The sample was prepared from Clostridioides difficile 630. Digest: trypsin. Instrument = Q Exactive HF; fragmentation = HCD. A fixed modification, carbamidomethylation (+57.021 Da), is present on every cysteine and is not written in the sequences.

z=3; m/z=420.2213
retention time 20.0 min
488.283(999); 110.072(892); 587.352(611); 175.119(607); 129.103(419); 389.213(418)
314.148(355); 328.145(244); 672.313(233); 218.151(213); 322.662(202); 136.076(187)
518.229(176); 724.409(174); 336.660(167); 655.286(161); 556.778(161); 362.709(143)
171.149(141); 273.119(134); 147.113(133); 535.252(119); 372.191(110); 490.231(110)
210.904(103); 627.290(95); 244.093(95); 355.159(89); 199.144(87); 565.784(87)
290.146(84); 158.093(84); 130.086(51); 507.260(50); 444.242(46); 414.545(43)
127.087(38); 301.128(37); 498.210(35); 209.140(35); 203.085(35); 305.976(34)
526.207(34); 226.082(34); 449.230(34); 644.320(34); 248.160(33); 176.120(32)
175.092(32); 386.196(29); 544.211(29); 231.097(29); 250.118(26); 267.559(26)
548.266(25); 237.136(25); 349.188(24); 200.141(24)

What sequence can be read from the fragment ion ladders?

The neutral mass of the precursor (m/z 420.2213, 3+) is 1257.642 Da.

y ladder, starting at 19.018 for water plus a proton, read from the C-terminus:
y1 175.119: +156.101 = R
y2 290.146: +115.027 = D
y3 389.213: +99.067 = V
y4 488.283: +99.070 = V
y5 587.352: +99.069 = V
y6 724.409: +137.057 = H
Step from the final y ion to the whole peptide (MH+): 534.24 = a gap, left open

b series, read from the N-terminus, starting from a proton (1.007):
b(n) 372.191: +371.184 = a gap, left open
b(n) 535.252: +163.061 = Y
b(n) 672.313: +137.061 = H

That gives [gap 371.184]YHVVVDR; these steps do not settle the rest.

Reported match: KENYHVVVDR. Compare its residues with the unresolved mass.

Gap 371.184 -> KEN (371.180)
Calculated mass 1257.647 Da; observed 1257.642 Da.

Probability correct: 0.99
Ions assigned: 110.07 -> immonium H; 136.08 -> immonium Y; 158.09 -> y(1)-17; 171.15 -> internal VV-28; 175.12 -> y(1); 199.14 -> internal VV; 209.14 -> internal HV-28; 226.08 -> internal EN-18; 237.14 -> internal HV; 244.09 -> internal EN; 273.12 -> y(2)-17; 290.15 -> y(2); 301.13 -> internal YH; 328.15 -> b(5)-17^2; 336.66 -> b(5)^2; 355.16 -> b(3)-17; 362.71 -> y(6)^2; 372.19 -> b(3); 386.20 -> b(6)^2; 389.21 -> y(3); 414.55 -> precursor-17^3; 444.24 -> y(7)^2; 488.28 -> y(4); 507.26 -> a(4); 518.23 -> b(4)-17; 535.25 -> b(4); 556.78 -> y(9)-18^2; 565.78 -> y(9)^2; 587.35 -> y(5); 644.32 -> a(5); 655.29 -> b(5)-17; 672.31 -> b(5); 724.41 -> y(6)